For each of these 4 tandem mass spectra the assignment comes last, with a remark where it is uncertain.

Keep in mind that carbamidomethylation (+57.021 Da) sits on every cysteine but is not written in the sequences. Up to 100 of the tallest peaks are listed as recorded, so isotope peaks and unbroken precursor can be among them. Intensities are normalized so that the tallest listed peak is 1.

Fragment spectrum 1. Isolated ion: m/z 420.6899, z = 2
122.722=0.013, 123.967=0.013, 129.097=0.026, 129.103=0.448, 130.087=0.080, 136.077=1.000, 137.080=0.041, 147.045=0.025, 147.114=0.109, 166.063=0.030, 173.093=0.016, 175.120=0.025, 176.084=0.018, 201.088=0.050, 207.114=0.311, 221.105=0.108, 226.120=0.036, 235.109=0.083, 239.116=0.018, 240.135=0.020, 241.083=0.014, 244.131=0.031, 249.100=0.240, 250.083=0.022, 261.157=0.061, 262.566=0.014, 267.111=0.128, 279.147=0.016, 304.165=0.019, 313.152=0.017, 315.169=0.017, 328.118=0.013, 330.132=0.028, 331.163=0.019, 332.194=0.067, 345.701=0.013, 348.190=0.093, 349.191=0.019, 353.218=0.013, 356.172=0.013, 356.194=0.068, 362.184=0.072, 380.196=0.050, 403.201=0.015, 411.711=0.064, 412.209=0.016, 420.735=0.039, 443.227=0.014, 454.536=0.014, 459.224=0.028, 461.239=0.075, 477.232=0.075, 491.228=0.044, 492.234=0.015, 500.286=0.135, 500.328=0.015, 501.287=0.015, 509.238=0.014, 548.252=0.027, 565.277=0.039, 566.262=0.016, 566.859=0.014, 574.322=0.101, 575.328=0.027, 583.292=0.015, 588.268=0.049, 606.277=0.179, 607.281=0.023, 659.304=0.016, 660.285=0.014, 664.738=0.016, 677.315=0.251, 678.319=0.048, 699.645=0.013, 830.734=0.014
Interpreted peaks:
- 147.114: y1
- 261.157: y2
- 348.190: y3
- 477.232: y4
- 606.277: y5
- 677.315: y6
- 235.109: b2
- 129.103: y1-18
- 130.087: y1-17
- 244.131: y2-17
- 331.163: y3-17
- 459.224: y4-18
- 588.268: y5-18
- 659.304: y6-18
- 660.285: y6-17
- 207.114: a2
- 173.093: int. AE-28
- 201.088: int. AE
- 330.132: int. AEE
- 136.077: immonium Y
- 137.080: immonium Y isotope
- 349.191: y3 isotope
- 607.281: y5 isotope
- 678.319: y6 isotope
Interpretation: YAEESNK (0.98)

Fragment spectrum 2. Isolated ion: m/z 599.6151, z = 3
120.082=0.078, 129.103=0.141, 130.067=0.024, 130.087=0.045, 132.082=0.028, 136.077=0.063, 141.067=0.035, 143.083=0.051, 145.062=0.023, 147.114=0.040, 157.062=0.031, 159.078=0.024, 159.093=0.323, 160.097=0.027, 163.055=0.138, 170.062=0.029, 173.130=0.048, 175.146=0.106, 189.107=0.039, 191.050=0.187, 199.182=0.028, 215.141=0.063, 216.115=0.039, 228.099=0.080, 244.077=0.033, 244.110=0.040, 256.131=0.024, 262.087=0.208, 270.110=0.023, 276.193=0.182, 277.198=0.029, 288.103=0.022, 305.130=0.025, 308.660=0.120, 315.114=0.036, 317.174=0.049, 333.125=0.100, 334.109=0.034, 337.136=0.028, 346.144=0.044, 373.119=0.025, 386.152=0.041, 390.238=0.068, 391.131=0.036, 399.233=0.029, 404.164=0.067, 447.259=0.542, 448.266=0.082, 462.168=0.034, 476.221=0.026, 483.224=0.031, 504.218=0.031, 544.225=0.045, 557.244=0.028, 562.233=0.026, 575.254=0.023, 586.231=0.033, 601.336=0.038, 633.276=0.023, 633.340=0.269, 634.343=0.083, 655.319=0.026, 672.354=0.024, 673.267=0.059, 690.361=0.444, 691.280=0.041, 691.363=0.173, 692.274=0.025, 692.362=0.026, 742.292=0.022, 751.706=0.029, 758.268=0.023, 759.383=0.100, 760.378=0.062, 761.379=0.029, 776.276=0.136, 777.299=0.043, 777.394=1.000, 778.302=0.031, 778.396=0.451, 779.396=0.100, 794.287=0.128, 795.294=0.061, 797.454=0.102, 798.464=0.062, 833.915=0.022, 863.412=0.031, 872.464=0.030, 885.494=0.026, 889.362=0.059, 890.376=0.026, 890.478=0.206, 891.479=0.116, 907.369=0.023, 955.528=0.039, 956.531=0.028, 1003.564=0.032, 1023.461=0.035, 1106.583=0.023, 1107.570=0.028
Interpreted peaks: no assignments
Interpretation: none found

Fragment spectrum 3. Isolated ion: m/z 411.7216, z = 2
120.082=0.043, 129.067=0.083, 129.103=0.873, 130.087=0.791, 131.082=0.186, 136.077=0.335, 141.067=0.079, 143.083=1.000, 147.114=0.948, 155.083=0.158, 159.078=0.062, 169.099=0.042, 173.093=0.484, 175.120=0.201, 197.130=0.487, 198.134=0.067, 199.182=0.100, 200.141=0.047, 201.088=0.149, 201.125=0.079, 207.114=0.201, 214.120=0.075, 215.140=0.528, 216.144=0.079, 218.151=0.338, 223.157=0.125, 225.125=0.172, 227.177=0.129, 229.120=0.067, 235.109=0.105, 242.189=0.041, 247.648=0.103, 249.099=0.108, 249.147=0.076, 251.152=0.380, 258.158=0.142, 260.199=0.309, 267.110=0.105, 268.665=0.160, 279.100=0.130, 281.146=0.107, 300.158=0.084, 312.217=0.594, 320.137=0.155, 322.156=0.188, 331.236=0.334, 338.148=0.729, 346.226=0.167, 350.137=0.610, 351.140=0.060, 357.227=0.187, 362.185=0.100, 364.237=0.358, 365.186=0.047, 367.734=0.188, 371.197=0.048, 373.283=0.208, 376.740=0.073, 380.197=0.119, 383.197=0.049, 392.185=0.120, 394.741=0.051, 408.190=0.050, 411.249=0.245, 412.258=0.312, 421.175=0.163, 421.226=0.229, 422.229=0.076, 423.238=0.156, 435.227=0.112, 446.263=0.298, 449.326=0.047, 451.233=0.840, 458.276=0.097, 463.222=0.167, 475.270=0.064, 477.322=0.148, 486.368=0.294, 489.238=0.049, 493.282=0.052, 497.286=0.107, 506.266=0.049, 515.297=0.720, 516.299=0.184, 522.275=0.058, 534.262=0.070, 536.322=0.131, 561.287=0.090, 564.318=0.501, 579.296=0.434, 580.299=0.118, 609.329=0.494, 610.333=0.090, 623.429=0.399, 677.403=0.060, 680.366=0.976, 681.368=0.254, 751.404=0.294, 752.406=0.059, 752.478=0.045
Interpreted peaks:
- 147.114: y1
- 218.151: y2
- 331.236: y3
- 446.263: y4
- 609.329: y5
- 680.366: y6
- 751.404: y7
- 143.083: b2
- 214.120: b3
- 129.103: y1-18
- 130.087: y1-17
- 200.141: y2-18
- 201.125: y2-17
- 300.158: int. DLA
- 350.137: int. AYD
- 392.185: int. YDL
- 421.175: int. AAYD
- 463.222: int. AYDL
- 136.077: immonium Y
- 351.140: int. AYD isotope
- 610.333: y5 isotope
- 681.368: y6 isotope
- 752.406: y7 isotope
Interpretation: AAAYDLAK (0.98)

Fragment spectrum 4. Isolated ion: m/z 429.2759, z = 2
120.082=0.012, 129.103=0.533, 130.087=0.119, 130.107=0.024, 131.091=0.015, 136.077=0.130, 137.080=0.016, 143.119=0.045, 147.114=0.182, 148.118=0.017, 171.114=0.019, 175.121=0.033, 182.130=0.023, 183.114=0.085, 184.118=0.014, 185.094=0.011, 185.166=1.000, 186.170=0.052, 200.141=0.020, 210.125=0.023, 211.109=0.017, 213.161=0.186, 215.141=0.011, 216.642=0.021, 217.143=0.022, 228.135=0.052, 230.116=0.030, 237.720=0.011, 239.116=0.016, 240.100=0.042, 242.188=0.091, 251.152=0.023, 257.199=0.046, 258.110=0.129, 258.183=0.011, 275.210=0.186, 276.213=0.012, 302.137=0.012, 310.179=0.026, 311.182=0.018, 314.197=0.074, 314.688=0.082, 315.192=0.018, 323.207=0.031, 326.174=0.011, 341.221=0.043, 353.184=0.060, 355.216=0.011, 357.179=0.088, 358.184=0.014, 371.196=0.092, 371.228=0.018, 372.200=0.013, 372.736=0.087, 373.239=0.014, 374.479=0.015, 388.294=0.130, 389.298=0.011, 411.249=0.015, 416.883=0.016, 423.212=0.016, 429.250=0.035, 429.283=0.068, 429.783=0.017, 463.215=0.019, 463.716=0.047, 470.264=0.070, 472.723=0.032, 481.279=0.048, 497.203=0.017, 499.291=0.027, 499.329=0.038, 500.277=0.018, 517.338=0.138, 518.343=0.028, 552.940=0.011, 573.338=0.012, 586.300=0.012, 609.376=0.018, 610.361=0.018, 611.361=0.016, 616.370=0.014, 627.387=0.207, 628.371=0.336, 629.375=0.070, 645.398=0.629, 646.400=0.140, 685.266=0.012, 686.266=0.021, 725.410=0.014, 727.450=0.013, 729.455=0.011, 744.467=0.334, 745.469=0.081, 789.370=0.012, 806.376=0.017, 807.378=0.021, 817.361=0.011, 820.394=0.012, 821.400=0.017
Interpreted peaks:
- 147.114: y1
- 275.210: y2
- 388.294: y3
- 517.338: y4
- 645.398: y5
- 744.467: y6
- 372.736: y6^2+
- 213.161: b2
- 341.221: b3
- 470.264: b4
- 129.103: y1-18
- 130.087: y1-17
- 257.199: y2-18
- 258.183: y2-17
- 499.329: y4-18
- 627.387: y5-18
- 628.371: y5-17
- 314.197: y5-18^2+
- 314.688: y5-17^2+
- 323.207: b3-18
- 185.166: a2
- 200.141: int. VQ-28
- 228.135: int. VQ
- 230.116: int. QE-28
- 240.100: int. QE-18
- 242.188: int. IK
- 258.110: int. QE
- 353.184: int. QEI-18
- 357.179: int. VQE
- 371.196: int. QEI
- 371.228: int. EIK
- 499.291: int. QEIK
- 130.107: y1-18 isotope
- 131.091: y1-17 isotope
- 148.118: y1 isotope
- 186.170: a2 isotope
- 276.213: y2 isotope
- 315.192: y5-17^2+ isotope
- 358.184: int. VQE isotope
- 372.200: int. QEI isotope
- 373.239: y6^2+ isotope
- 389.298: y3 isotope
- 518.343: y4 isotope
- 629.375: y5-17 isotope
- 646.400: y5 isotope
- 745.469: y6 isotope
Interpretation: LVQEIKK (0.90)

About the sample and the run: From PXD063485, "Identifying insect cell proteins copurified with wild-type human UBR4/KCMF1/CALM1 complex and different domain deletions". The sample was sourced from Trichoplusia ni. The sample: strain: High Five cells; material: purified recombinant human UBR4/KCMF1/CALM1 complex with copurified insect proteins; extract: HisTrap affinity and size-exclusion purification. The proteins underwent trypsin digestion. Tandem mass spectra were obtained on Orbitrap Exploris 480 by means of HCD fragmentation.